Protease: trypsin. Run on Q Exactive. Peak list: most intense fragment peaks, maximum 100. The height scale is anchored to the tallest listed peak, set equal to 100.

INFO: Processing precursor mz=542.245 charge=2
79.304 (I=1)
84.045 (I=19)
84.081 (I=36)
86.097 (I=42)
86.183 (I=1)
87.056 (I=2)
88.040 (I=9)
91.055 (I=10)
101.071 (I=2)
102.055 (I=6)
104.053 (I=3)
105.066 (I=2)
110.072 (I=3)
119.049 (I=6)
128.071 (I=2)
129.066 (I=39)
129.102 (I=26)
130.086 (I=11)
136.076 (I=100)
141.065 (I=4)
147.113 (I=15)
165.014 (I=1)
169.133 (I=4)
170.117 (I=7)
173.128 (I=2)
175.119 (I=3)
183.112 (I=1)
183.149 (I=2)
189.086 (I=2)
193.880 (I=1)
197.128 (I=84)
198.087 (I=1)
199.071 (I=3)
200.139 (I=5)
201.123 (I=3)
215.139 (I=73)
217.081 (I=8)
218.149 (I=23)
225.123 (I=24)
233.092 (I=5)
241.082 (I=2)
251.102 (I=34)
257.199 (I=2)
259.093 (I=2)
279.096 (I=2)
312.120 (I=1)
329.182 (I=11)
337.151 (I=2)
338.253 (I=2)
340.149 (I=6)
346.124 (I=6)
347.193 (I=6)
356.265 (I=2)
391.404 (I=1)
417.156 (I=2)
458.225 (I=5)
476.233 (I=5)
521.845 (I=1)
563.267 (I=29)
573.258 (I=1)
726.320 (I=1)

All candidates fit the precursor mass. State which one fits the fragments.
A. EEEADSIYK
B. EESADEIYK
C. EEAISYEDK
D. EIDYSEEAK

D
Matched b and y fragment ions: 2 for A, 4 for B, 2 for C and 6 for D.

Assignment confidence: very high
Identified fragments:
84.045: imm E-H2O
84.081: imm K-NH3
86.097: imm L/I
88.040: imm D
102.055: a1
129.102: y1-H2O
130.086: y1-NH3
136.076: imm Y
147.113: y1
189.086: internal SE-CO
199.071: internal SE-H2O
200.139: y2-H2O
201.123: y2-NH3
215.139: a2
217.081: internal SE
218.149: y2
225.123: b2-H2O
233.092: internal YS-H2O
241.082: internal EE-H2O
251.102: internal YS
259.093: internal EE
279.096: internal DY
329.182: y3-H2O
340.149: b3-H2O
346.124: internal SEE
347.193: y3
458.225: y4-H2O
476.233: y4
563.267: y5
726.320: y6